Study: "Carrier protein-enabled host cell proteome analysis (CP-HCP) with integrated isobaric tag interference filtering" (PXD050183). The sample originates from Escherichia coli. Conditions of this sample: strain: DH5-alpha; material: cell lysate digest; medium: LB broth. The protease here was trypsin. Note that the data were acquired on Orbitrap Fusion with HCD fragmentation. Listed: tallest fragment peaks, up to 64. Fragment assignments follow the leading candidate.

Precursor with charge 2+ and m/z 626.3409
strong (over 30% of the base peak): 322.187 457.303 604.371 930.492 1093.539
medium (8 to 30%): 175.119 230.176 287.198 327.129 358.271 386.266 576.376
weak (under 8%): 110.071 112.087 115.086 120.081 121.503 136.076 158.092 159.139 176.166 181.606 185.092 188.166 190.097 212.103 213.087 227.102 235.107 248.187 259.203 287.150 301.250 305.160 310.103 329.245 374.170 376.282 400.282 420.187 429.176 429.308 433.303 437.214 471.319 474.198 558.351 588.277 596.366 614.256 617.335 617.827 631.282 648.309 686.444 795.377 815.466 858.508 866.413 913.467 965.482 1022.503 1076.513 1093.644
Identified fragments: y2 (322.187), b4 (604.371), b7 (930.492), y1 (175.119), PND internal (327.129), y2-NH3 (305.160), imm F (120.081), y5-NH3 (631.282), y7 (866.413), y5 (648.309), y1-NH3 (158.092), b6 (815.466), FPND internal (474.198), y6 (795.377), PN internal (212.103), precursor-NH3^2 (617.827), y8 (965.482), precursor-H2O^2 (617.335), b7-NH3 (913.467), imm R-NH3 (112.087), y3-NH3 (420.187), y3 (437.214)
Proposed peptides:
  [+229.1629]-GVAFPNDFR | high, 99%
Molecular formula: C55[13C]4H87N14[15N]O15
Bonds covered: 7 of 8
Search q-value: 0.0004
From protein: Lysine--tRNA ligase, heat inducible (lysU, P0A8N6)
Residues: 33-41
Observed mass: 1250.667 Da
Cleavage: one end was not made by the enzyme